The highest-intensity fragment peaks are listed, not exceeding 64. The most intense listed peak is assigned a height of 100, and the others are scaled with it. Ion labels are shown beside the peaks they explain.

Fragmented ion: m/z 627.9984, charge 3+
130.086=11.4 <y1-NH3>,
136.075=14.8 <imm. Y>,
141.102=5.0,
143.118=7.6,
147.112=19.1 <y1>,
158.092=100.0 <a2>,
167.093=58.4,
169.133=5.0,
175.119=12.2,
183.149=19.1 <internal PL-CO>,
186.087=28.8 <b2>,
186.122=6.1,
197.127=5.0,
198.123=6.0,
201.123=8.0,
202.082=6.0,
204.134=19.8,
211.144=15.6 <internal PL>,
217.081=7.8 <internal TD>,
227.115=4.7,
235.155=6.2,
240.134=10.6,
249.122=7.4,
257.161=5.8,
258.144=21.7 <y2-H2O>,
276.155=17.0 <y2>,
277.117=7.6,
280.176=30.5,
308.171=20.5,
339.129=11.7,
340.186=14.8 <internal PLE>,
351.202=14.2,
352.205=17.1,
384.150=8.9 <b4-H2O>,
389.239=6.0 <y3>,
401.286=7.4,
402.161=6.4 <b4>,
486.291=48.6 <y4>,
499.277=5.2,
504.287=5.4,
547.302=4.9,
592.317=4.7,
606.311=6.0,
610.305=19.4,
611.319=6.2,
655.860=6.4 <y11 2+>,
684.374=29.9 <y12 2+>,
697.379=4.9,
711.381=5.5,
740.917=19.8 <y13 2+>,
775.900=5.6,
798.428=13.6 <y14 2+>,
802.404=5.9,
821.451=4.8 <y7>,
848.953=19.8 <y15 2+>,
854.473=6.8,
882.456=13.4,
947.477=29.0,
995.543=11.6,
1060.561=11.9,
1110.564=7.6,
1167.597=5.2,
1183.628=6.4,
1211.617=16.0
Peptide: (cam)-GATDIGYGLRPTHPLEK (prob. 70%) or none of these (prob. 30%)
Neutral mass: 1880.973 Da

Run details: Source organism: Escherichia coli. Proteins were subjected to digestion with trypsin. The peptide ions were fragmented by HCD; the mass spectrometer was Q Exactive.